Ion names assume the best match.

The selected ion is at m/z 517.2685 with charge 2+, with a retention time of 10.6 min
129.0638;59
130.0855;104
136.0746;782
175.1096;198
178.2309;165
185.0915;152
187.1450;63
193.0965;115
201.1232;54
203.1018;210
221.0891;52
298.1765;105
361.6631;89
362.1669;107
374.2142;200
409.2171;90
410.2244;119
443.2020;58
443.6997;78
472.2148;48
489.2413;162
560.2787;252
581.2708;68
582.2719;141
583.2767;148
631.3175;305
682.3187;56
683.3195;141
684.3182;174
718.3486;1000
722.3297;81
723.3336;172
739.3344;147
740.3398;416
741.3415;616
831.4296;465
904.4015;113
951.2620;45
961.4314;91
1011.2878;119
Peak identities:
  374.2142 y4
  489.2413 y5
  560.2787 y6
  631.3175 y7
  718.3486 y8
  831.4296 y9
  203.1018 b2
  472.2148 y5-17
  185.0915 b2-18
  298.1765 b3-18
  175.1096 a2
  201.1232 internal IS
Possible sequences: {"TTISAADAAGR": "99%"}
PTMs: none | Formula: C41H72N14O17 | Calculated mass: 1032.5200 Da | Share of listed intensity explained: 42% | Backbone bonds with an ion: 6 of 10 | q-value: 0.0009 | Cleavage: one end was not made by the enzyme | Order taken from the database: A8-R11

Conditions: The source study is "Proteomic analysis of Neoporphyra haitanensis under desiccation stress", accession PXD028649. Sampled organism(s): Pyropia haitanensis. Experimental condition: material: thalli; treatment: hydrated (control). Digestion enzyme: trypsin. For these measurements the instrument was Orbitrap Fusion Lumos and fragmentation was done by HCD.